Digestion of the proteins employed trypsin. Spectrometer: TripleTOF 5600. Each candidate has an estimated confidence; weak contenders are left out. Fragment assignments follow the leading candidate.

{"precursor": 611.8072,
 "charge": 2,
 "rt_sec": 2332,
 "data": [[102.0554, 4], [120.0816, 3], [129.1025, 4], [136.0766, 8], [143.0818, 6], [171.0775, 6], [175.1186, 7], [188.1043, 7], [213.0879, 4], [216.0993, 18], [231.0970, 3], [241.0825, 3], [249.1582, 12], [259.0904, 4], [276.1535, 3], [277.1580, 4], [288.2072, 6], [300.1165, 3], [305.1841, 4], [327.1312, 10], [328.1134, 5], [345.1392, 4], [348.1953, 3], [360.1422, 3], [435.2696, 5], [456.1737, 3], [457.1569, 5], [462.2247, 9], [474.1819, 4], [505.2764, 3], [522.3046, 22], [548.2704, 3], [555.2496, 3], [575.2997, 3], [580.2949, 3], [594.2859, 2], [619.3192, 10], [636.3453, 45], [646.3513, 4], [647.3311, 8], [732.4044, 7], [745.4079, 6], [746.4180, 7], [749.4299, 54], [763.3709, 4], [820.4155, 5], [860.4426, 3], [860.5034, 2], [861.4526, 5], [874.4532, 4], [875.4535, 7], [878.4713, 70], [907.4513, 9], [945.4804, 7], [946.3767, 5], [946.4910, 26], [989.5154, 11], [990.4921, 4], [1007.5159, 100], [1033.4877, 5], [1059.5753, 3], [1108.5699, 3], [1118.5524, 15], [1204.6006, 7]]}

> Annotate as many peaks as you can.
[(1007.5159, "y8"), (878.4713, "y7"), (749.4299, "y6"), (636.3453, "y5"), (522.3046, "y4"), (216.0993, "b2"), (989.5154, "y8-H2O"), (327.1312, "b3-H2O"), (619.3192, "y5-NH3"), (188.1043, "a2"), (175.1186, "y1"), (732.4044, "y6-NH3"), (288.2072, "y2"), (435.2696, "y3"), (457.1569, "b4-NH3"), (861.4526, "y7-NH3"), (328.1134, "b3-NH3"), (990.4921, "y8-NH3"), (102.0554, "E immonium"), (213.0879, "int(TE-H2O)"), (259.0904, "int(EE)"), (345.1392, "b3"), (474.1819, "b4"), (360.1422, "int(TEE)"), (241.0825, "int(EE-H2O)"), (456.1737, "b4-H2O"), (231.0970, "int(TE)"), (505.2764, "y4-NH3"), (1108.5699, "y9"), (120.0816, "F immonium")]

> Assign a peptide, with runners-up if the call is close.
NTEELNSFIR
Certainty: 0.99

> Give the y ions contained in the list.
y1, y2, y3, y4, y5, y6, y7, y8 and y9.